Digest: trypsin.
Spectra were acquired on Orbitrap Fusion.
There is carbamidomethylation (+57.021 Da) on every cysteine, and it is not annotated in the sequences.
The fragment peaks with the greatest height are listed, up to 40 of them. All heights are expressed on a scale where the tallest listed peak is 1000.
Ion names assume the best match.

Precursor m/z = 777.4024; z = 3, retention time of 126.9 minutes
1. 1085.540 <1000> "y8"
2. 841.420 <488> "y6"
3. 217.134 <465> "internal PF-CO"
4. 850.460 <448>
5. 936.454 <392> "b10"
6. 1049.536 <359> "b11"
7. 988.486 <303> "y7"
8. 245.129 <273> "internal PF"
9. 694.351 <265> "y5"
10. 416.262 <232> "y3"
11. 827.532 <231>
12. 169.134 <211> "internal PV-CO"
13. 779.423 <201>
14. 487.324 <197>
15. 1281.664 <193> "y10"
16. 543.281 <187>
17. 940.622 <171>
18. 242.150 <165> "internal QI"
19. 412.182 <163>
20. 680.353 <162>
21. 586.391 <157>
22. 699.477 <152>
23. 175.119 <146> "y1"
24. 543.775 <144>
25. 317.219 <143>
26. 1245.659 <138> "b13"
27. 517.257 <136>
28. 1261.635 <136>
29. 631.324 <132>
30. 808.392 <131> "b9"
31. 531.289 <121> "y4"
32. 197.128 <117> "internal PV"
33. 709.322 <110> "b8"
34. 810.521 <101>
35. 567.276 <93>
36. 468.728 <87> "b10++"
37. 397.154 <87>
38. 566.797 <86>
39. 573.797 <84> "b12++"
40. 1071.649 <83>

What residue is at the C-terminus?
That is arginine (R).

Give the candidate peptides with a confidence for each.
TGDGAGIHVQIPVPFFYDQIR
Confidence in the match: firm, 99%
Further peaks fit a co-eluting peptide: VLGCHIVAPGAGEMIQLVGIAVK (3+, m/z 778.10): y3 317.22, y5 487.32, y6 586.39, b6 680.35, y7 699.48, b7 779.42, y8 827.53, b8 850.46, y9 940.62, b13 1261.64